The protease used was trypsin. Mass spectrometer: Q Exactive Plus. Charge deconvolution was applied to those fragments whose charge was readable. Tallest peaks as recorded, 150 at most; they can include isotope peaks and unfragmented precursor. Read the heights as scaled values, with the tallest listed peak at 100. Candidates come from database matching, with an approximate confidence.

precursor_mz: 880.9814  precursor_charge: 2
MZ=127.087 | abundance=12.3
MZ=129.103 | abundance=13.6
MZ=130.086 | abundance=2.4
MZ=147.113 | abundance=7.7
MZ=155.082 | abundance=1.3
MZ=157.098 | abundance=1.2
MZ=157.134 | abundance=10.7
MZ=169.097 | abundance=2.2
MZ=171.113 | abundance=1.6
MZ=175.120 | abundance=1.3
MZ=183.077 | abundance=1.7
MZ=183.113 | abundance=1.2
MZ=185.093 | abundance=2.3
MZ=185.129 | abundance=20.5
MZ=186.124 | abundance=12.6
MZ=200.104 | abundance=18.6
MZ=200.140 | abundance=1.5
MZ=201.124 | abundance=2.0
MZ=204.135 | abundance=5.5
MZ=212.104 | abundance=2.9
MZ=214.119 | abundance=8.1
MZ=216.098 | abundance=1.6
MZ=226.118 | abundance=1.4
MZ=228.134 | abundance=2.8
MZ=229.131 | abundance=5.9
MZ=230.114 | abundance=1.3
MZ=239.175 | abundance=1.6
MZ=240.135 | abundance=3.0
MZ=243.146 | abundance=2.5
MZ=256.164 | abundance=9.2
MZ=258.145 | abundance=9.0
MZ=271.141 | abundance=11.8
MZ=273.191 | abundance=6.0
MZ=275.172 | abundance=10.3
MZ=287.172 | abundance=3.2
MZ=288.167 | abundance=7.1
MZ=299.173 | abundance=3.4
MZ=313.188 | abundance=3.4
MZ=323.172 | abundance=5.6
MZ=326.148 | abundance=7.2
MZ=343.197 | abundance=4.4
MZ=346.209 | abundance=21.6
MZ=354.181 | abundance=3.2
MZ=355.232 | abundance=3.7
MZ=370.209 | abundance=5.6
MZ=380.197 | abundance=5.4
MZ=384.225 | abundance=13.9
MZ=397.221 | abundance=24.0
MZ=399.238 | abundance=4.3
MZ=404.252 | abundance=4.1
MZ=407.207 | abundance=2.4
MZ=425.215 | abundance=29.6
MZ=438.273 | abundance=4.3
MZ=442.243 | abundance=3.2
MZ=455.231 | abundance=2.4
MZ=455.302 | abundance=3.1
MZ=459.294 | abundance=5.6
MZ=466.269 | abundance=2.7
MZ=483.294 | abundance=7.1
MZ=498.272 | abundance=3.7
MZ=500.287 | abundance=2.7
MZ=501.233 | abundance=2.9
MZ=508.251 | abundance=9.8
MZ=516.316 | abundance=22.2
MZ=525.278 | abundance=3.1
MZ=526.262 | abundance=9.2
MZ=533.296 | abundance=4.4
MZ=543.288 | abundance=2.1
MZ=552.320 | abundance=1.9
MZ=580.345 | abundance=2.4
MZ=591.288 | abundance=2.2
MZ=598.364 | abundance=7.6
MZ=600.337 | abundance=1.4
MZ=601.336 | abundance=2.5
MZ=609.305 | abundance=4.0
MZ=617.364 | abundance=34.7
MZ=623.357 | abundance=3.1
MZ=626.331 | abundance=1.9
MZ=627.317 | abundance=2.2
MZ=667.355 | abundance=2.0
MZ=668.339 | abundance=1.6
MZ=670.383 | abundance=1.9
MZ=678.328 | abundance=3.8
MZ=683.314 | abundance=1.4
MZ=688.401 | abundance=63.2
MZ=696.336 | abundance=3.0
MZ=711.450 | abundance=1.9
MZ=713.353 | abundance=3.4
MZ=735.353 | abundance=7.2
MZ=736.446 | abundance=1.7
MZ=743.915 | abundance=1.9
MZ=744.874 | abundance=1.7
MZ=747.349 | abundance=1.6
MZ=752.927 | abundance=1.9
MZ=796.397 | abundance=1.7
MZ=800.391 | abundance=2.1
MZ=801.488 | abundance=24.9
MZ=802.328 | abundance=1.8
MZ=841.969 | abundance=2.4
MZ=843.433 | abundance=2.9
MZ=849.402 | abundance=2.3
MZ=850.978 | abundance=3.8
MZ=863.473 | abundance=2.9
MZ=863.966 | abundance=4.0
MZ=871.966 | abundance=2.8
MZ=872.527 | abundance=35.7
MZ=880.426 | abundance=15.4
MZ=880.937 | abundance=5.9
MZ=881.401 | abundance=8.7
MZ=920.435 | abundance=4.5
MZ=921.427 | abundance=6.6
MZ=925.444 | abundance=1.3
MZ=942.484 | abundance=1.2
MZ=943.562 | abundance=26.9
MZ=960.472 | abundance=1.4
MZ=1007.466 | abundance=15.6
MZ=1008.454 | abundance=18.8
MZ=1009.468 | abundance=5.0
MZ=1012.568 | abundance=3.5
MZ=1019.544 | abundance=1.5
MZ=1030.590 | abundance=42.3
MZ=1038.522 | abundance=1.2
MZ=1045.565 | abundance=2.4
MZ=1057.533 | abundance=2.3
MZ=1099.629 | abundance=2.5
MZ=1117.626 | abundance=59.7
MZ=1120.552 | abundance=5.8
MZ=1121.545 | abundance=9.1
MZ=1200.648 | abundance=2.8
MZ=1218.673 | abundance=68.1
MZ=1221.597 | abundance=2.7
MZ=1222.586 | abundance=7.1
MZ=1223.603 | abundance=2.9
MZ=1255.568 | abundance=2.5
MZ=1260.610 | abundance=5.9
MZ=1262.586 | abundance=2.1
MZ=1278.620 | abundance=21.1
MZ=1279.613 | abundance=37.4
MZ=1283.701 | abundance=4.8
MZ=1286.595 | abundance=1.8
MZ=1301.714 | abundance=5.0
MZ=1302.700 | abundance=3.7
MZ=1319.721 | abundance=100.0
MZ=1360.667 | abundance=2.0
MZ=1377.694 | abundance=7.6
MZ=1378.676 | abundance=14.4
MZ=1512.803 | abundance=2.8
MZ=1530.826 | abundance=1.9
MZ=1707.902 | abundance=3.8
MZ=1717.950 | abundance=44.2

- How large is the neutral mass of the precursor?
  It is 1759.948 Da, since (m/z − 1.00728) × 2 gives that value.

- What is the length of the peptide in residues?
  A total of 19 residues.

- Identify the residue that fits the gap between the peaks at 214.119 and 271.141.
  Between the peaks lies a gap of 57.022, matching glycine (G), for which the residue mass is 57.021.

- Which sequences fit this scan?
  GGVGK[Carbamyl]TTSSAAIATGLAQK (probable)

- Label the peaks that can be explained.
  129.103 [y1-18] | 130.086 [y1-17] | 147.113 [y1] | 157.098 [internal GV] | 157.134 [internal AI-28] | 171.113 [internal GL] | 185.129 [internal AI] | 186.124 [a3] | 200.104 [internal AQ] | 212.104 [internal SAA-18] | 214.119 [b3] | 229.131 [internal GK[Carbamyl]] | 230.114 [internal SAA] | 243.146 [a4] | 256.164 [internal AAI] | 258.145 [y2-17] | 271.141 [b4] | 275.172 [y2] | 313.188 [internal LAQ] | 343.197 [internal SAAI] | 346.209 [y3] | 370.209 [internal GLAQ] | 425.215 [b5-17] | 442.243 [b5] | 459.294 [y4] | 516.316 [y5] | 525.278 [b6-18] | 526.262 [b6-17] | 543.288 [b6] | 600.337 [y6-17] | 617.364 [y6] | 626.331 [b7-18] | 627.317 [b7-17] | 688.401 [y7] | 713.353 [b8-18] | 800.391 [b9-18] | 801.488 [y8] | 872.527 [y9] | 943.562 [y10] | 960.472 [b11] | 1030.590 [y11] | 1117.626 [y12] | 1218.673 [y13] | 1301.714 [y14-18] | 1302.700 [y14-18 13C] | 1319.721 [y14] | 1530.826 [y16-17]

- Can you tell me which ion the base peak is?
  That peak, m/z 1319.721, is y14: the last 14 residues (TTSSAAIATGLAQK), charge 1+.

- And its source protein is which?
  Septum site-determining protein MinD (DP202_11615, A0A330G9V1), residues 12 to 30; it is shared, with other genes numbering 4.